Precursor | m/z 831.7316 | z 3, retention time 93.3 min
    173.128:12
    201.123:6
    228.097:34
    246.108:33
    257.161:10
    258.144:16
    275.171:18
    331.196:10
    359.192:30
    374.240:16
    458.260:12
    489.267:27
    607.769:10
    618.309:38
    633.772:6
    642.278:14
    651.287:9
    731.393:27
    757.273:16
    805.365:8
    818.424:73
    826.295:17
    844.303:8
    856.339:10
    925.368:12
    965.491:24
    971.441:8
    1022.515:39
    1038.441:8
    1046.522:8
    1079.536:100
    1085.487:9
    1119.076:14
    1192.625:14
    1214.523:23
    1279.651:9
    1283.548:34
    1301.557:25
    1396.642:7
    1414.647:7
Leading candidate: SSALVSSHSDNESLGGFSIEDVQK
Confidence: 99%
Modified residues: none; Backbone bonds with an ion: 16 of 23; Source protein: PHD finger protein 6 (PHF6, Q8IWS0); Measured neutral mass: 2492.173 Da
Peak assignments:
    173.128:12 "internal SL-CO"
    201.123:6 "internal SL"
    228.097:34 "b3-H2O"
    246.108:33 "b3"
    257.161:10 "y2-H2O"
    258.144:16 "y2-NH3"
    275.171:18 "y2"
    331.196:10 "a4"
    359.192:30 "b4"
    374.240:16 "y3"
    458.260:12 "b5"
    489.267:27 "y4"
    607.769:10 "b12^2"
    618.309:38 "y5"
    633.772:6 "none"
    642.278:14 "b13-H2O^2"
    651.287:9 "b13^2"
    731.393:27 "y6"
    757.273:16 "none"
    805.365:8 "none"
    818.424:73 "y7"
    826.295:17 "none"
    844.303:8 "none"
    856.339:10 "none"
    925.368:12 "none"
    965.491:24 "y8"
    971.441:8 "b10"
    1022.515:39 "y9"
    1038.441:8 "none"
    1046.522:8 "none"
    1079.536:100 "y10"
    1085.487:9 "b11"
    1119.076:14 "none"
    1192.625:14 "y11"
    1214.523:23 "b12"
    1279.651:9 "y12"
    1283.548:34 "b13-H2O"
    1301.557:25 "b13"
    1396.642:7 "b14-H2O"
    1414.647:7 "b14"

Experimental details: The sample was sourced from Homo sapiens. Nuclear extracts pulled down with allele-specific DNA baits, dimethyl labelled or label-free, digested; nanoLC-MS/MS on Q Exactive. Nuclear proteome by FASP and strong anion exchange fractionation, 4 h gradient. How were the ions fragmented? By HCD.